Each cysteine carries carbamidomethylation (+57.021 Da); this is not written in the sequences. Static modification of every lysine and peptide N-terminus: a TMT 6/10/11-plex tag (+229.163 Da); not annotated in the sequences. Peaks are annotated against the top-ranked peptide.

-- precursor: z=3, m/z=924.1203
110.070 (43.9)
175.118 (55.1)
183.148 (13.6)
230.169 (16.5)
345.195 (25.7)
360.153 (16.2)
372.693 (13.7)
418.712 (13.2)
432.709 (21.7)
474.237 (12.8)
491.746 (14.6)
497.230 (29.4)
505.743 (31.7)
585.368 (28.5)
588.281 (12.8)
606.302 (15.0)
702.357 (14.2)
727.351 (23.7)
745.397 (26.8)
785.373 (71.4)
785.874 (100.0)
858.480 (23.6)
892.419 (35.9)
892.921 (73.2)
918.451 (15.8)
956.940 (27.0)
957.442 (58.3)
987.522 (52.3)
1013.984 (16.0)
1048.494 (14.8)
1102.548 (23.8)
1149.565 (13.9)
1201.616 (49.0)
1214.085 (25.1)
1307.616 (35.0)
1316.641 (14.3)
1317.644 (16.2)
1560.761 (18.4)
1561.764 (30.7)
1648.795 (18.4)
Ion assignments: 175.118 is y1; 585.368 is y5; 745.397 is y6; 858.480 is y7; 987.522 is y8; 1102.548 is y9; 1201.616 is y10; 1316.641 is y11; 1560.761 is y13; 1013.984 is y17^2; 345.195 is b1; 474.237 is b2; 588.281 is b4; 372.693 is b5^2; 505.743 is b7^2; 785.373 is b12^2; 892.419 is b14^2; 956.940 is b15^2; 727.351 is b5-NH3; 432.709 is b6-NH3^2; 497.230 is b7-NH3^2; 918.451 is precursor-NH3^3; 360.153 is internal PFD; 110.070 is Imm-H; 230.169 is intact tag; 785.874 is b12^2 iso1; 892.921 is b14^2 iso1; 957.442 is b15^2 iso1; 1317.644 is y11 iso1; 1561.764 is y13 iso1
Possible sequences:
* DEGGRHEISPFDVDEICPISLR (0.99)
Calculated mass: 2769.3595 Da; Bond coverage: 14 of 21; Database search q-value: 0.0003

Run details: Proteins were subjected to digestion with trypsin. Fragmentation method: HCD.